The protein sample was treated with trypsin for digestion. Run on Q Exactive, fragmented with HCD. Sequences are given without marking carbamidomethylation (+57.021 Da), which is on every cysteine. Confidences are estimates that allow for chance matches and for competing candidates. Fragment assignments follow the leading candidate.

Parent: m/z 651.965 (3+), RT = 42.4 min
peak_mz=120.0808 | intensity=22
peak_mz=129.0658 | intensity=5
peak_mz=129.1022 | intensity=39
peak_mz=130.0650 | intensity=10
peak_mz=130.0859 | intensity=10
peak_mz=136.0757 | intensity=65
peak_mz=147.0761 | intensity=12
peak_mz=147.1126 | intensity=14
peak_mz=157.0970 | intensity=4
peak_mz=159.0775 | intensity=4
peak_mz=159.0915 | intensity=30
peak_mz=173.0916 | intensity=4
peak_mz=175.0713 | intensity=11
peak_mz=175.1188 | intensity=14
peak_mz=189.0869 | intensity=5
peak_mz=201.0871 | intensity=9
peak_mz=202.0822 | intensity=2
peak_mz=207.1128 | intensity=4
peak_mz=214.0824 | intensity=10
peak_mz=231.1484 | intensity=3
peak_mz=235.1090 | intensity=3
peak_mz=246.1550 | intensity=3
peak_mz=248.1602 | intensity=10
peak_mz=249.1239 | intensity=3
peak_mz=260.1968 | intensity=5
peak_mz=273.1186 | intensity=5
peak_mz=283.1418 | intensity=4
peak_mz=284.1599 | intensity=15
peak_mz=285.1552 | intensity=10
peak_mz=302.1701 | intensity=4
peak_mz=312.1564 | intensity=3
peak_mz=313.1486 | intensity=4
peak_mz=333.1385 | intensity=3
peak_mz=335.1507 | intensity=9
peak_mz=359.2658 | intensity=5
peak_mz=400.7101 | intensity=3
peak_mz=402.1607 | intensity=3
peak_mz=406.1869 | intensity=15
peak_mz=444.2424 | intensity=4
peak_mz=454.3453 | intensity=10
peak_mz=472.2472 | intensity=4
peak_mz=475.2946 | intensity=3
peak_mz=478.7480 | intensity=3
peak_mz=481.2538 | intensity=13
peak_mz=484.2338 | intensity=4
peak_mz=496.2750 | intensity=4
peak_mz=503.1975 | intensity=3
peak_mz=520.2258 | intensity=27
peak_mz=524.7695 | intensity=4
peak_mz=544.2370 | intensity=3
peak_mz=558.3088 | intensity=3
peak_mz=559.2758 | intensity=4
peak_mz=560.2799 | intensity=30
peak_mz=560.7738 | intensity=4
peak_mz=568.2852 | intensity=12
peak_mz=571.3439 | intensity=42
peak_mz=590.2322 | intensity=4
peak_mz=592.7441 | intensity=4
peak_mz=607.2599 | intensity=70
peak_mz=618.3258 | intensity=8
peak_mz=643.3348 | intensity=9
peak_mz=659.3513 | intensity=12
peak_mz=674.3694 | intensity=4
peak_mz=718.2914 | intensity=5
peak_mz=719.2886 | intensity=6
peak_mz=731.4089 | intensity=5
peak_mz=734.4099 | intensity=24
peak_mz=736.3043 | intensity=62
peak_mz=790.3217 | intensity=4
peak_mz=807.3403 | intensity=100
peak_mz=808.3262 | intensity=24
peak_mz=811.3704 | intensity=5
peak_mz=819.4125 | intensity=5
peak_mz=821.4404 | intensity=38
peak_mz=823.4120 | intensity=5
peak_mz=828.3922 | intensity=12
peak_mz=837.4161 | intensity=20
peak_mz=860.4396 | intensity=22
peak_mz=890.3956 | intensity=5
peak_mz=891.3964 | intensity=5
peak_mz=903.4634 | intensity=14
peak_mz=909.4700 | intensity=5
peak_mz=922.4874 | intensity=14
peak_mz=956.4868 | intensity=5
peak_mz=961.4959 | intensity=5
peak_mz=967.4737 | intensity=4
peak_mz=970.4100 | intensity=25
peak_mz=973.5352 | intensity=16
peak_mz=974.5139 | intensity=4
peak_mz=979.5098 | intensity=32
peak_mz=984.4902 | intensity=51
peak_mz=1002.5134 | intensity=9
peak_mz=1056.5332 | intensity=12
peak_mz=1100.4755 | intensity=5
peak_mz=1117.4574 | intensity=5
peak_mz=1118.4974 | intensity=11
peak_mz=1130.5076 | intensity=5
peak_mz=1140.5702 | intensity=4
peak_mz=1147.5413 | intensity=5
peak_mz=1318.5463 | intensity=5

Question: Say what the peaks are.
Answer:
- 175.1188: y1 +R
- 335.1507: y2 +C
- 406.1869: y3 +A
- 520.2258: y4 +N
- 607.2599: y5 +S
- 736.3043: y6 +E
- 807.3403: y7 +A
- 970.4100: y8 +Y
- 1318.5463: y11 +SNF
- 157.0970: b2 +GV
- 285.1552: b3 +Q
- 837.4161: b8
- 984.4902: b9 +F
- 1147.5413: b10 +Y
- 890.3956: b16++
- 503.1975: y4-NH3
- 590.2322: y5-NH3
- 718.2914: y6-H2O
- 790.3217: y7-NH3
- 819.4125: b8-H2O
- 484.2338: b9-NH3++
- 129.1022: a2
- 173.0916: AE-CO internal
- 201.0871: AE internal
- 202.0822: SN internal
- 207.1128: YA-CO internal
- 235.1090: YA internal
- 273.1186: SNA internal
- 402.1607: AESN internal
- 120.0808: immonium F
- 136.0757: immonium Y

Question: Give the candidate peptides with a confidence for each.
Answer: {"GVQLTHSNFYAESNACR": 0.99}

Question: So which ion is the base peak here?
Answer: The signal at m/z 807.3403 corresponds to y7, namely the last 7 residues (AESNACR), charge 1+.